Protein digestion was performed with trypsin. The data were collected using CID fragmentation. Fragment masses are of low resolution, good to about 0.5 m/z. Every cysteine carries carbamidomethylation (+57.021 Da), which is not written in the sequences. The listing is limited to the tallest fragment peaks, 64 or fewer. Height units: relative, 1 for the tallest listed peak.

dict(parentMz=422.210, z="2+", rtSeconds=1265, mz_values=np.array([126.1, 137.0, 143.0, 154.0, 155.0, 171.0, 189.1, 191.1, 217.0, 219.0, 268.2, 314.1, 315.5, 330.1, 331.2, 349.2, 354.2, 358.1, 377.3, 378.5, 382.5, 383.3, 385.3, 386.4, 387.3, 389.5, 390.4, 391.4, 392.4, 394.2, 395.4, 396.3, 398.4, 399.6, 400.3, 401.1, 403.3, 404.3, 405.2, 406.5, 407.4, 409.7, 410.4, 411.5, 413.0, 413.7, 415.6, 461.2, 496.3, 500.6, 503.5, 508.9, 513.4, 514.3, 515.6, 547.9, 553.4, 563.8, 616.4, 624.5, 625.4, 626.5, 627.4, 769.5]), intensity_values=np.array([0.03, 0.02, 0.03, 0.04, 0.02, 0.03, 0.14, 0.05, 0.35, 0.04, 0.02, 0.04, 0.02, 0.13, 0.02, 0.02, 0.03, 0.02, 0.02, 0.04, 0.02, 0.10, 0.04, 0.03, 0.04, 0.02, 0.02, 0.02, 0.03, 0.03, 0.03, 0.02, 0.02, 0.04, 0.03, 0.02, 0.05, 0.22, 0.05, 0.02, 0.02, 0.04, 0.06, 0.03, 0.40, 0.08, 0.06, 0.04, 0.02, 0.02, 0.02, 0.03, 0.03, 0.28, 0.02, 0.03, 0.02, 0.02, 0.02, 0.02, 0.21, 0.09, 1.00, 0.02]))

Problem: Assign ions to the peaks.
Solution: 383.3 y3+; 514.3 y4+; 627.4 y5+; 314.1 y5++; 217.0 b2+; 330.1 b3+; 461.2 b4+; 189.1 a2+; 413.0 prec-H2O++

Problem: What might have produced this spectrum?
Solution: SELMNNK[Label:13C(6)15N(2)]
P(correct): 0.98